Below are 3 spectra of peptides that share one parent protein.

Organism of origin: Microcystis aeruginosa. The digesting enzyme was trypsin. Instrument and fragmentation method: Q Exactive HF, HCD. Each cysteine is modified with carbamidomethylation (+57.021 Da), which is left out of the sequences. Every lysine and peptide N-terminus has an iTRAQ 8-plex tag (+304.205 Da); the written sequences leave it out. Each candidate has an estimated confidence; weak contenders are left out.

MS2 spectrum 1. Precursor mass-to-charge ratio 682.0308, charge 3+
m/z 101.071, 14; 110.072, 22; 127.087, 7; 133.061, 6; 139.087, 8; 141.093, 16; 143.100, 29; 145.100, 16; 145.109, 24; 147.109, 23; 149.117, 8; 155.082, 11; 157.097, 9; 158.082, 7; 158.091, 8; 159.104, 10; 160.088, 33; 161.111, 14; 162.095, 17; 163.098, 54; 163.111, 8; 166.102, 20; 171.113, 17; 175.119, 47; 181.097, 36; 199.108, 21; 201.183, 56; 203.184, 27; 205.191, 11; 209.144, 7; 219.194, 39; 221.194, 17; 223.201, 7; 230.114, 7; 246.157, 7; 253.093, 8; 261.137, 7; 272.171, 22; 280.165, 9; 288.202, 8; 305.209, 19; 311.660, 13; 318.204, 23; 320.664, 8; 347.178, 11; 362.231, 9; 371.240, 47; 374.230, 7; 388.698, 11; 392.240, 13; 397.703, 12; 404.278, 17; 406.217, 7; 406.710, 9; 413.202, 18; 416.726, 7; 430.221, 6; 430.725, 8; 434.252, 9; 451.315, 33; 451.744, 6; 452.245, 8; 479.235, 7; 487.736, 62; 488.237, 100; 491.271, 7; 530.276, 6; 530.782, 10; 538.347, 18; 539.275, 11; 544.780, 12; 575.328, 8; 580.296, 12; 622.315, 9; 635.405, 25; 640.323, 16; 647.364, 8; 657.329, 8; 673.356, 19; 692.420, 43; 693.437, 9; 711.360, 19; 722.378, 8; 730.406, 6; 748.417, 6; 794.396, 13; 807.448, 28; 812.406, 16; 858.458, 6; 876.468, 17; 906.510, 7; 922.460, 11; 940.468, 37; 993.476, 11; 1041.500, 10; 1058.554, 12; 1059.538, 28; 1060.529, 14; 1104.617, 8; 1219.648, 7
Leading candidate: SM(+15.99)TATQPTVDGPSK 0.99
Marked peaks:
692.420,y4
940.468,b6
451.315,y1
807.448,y5
635.405,y3
318.204,y3²⁺
305.209,whole tag
711.360,b4
538.347,y2
413.202,internal-PTVD
876.468,b6-CH4SO
640.323,b3
812.406,b5
101.071,imm. Q
392.240,b1
794.396,b5-H2O
539.275,b2
922.460,b6-H2O
622.315,b3-H2O
647.364,b4-CH4SO
1104.617,y8
906.510,y6

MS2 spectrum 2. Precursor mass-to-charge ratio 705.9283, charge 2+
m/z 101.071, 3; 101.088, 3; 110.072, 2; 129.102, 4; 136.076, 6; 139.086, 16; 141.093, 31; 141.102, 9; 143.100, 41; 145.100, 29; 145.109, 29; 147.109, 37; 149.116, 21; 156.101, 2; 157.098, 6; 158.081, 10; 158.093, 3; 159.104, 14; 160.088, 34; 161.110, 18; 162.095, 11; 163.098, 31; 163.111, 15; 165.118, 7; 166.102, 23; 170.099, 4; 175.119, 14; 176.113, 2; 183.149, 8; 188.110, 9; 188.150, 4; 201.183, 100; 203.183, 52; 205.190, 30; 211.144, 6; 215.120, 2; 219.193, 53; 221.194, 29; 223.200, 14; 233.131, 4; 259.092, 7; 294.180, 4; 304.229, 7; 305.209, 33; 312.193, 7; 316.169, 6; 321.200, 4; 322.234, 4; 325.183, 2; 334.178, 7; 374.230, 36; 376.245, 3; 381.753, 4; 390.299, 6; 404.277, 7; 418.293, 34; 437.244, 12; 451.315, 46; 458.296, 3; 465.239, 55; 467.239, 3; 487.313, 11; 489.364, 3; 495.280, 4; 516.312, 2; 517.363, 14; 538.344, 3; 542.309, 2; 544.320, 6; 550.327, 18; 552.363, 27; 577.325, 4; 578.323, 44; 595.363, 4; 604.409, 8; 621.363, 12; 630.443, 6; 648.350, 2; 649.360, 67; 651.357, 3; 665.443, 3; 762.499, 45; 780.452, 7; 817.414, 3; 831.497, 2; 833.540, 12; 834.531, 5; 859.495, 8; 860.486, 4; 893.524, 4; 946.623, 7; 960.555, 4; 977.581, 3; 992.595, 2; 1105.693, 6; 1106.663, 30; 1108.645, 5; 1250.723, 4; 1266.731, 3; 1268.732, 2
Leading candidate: CLAPITK 0.99
Marked peaks:
649.360,b3
465.239,b1
451.315,y1
762.499,y4
578.323,b2
305.209,whole tag
552.363,y2
550.327,a2
833.540,y5
621.363,a3
437.244,a1
859.495,b5
312.193,internal-PIT
946.623,y6
294.180,internal-PIT-H2O
381.753,y4²⁺
665.443,y3
831.497,a5

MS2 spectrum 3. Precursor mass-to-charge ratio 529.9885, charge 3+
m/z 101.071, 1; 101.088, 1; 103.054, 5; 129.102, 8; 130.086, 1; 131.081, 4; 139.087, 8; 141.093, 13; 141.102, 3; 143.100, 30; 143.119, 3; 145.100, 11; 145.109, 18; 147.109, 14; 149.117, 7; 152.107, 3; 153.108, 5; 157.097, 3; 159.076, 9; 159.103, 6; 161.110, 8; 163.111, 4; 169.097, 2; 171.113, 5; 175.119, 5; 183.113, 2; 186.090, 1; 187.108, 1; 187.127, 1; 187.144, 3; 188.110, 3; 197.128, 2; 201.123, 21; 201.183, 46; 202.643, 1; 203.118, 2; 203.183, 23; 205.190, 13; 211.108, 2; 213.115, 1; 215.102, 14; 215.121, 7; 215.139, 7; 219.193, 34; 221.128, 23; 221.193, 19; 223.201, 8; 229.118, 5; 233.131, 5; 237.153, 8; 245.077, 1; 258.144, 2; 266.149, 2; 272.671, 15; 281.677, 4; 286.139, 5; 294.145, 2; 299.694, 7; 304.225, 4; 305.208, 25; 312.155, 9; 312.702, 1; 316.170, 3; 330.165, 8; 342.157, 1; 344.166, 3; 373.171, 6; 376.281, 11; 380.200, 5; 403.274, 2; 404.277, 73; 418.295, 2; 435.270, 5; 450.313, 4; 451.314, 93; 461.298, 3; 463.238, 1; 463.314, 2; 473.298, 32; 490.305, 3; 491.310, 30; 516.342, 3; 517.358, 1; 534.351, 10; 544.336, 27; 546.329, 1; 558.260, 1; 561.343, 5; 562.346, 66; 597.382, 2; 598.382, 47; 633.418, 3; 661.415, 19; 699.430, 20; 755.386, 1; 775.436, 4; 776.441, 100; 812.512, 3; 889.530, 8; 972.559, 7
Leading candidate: VSAVDLTFK 0.99
Marked peaks:
776.441,b5
451.314,y1
404.277,b1
562.346,b3
598.382,y2
473.298,b2-H2O
491.310,b2
544.336,b3-H2O
305.208,whole tag
201.123,internal-DL-CO
699.430,y3
661.415,b4
215.102,internal-VD
376.281,a1
534.351,a3
312.155,internal-DLT-H2O
159.076,internal-SA
889.530,b6
330.165,internal-DLT
972.559,b7-H2O
299.694,y2²⁺
215.139,internal-LT
373.171,internal-SAVD
286.139,internal-AVD
229.118,internal-DL
171.113,internal-AV
131.081,internal-SA-CO
187.144,internal-LT-CO
633.418,a4
812.512,y4
143.119,internal-AV-CO
463.314,a2
197.128,internal-LT-H2O
258.144,internal-SAV
187.108,internal-VD-CO

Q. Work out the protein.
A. Glyceraldehyde-3-phosphate dehydrogenase (MAE_34890, B0JMM6).

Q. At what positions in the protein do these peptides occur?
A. CLAPITK (159-165), SMTATQPTVDGPSK (183-196), VSAVDLTFK (243-251).

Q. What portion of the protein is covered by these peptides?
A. Sequence coverage: 30/344 residues, 9%.